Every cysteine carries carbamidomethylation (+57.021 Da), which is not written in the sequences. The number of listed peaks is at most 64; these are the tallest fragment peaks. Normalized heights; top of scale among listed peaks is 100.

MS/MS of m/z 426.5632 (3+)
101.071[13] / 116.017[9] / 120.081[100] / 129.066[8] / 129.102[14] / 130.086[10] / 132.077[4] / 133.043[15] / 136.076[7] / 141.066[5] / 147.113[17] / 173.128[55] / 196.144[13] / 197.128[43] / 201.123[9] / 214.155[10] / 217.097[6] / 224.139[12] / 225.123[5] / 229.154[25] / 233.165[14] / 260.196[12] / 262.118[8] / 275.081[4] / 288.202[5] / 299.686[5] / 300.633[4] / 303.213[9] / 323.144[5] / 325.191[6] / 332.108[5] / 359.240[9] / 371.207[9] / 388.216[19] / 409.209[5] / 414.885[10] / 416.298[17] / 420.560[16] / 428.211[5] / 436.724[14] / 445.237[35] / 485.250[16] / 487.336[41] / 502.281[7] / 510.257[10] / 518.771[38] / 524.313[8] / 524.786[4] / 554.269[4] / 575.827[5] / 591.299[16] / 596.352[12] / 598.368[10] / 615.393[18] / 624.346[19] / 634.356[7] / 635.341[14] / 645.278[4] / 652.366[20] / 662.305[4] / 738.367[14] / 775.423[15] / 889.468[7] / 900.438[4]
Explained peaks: 101.071: a1; 120.081: imm F; 129.102: y1-H2O; 130.086: y1-NH3; 133.043: imm C(cam); 147.113: y1; 214.155: a2; 224.139: b2-H2O; 225.123: b2-NH3; 262.118: int(FN); 275.081: int(NC); 299.686: y5-NH3++; 303.213: y2; 371.207: b3-H2O; 388.216: y6++; 416.298: y3; 420.560: precursor-H2O+++; 436.724: y7-NH3++; 445.237: y7++; 485.250: b4-H2O; 487.336: y4; 510.257: y8-NH3++; 518.771: y8++; 598.368: y5-NH3; 615.393: y5; 645.278: b5-H2O; 775.423: y6; 889.468: y7
Putative peptide: QLFNCQALRK [almost certain]
Chemical formula: C55H92N18O15S; Theoretical neutral mass: 1276.6710 Da; Bond coverage: 8 of 9; Protein: Leucine-rich repeat-containing protein 7 (LRRC7, Q96NW7); Protein positions: 64-73; Organism: Homo sapiens; Precursor neutral mass: 1276.668 Da

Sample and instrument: The sample is from Homo sapiens. Conditions of this sample: material: brain; extract: sarkosyl-insoluble fraction; method: label-free LC-MS/MS, Q Exactive Plus. The protease here was trypsin. Tandem mass spectra were obtained by HCD.